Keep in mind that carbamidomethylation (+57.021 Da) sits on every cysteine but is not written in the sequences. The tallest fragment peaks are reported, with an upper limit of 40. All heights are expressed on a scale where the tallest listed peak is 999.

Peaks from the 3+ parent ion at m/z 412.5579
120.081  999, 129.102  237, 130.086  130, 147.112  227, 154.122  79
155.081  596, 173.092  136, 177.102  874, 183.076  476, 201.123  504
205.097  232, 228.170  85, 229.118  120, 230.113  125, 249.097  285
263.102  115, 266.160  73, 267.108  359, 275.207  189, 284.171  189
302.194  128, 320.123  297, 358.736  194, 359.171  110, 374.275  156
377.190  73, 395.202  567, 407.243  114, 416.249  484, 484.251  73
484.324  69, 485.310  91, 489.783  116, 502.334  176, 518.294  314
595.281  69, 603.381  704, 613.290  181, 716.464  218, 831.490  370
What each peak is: 120.081 imm. F | 129.102 y1-18 | 130.086 y1-17 | 147.112 y1 | 173.092 a2 | 177.102 internal-GF-28 | 183.076 b2-18 | 201.123 internal-DL-28 | 205.097 internal-GF | 228.170 internal-VK | 229.118 internal-DL | 230.113 a3 | 263.102 internal-FD | 275.207 y2 | 302.194 y5^2+ | 320.123 internal-GFD | 358.736 y6^2+ | 374.275 y3 | 407.243 y7-18^2+ | 416.249 y7^2+ | 484.324 y4-18 | 485.310 y4-17 | 489.783 y8^2+ | 502.334 y4 | 518.294 y9^2+ | 603.381 y5 | 716.464 y6 | 831.490 y7
Top candidate: EAGFDLTQVKK, very strong, 99%
Calculated mass: 1234.6558 Da
Cleavages seen: 9 of 10
Species: Homo sapiens
Observed mass: 1234.652 Da
Residues whose order the peaks leave open: E1-A2

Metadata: The sample is from Homo sapiens. The protease used was trypsin. Fragmentation = HCD.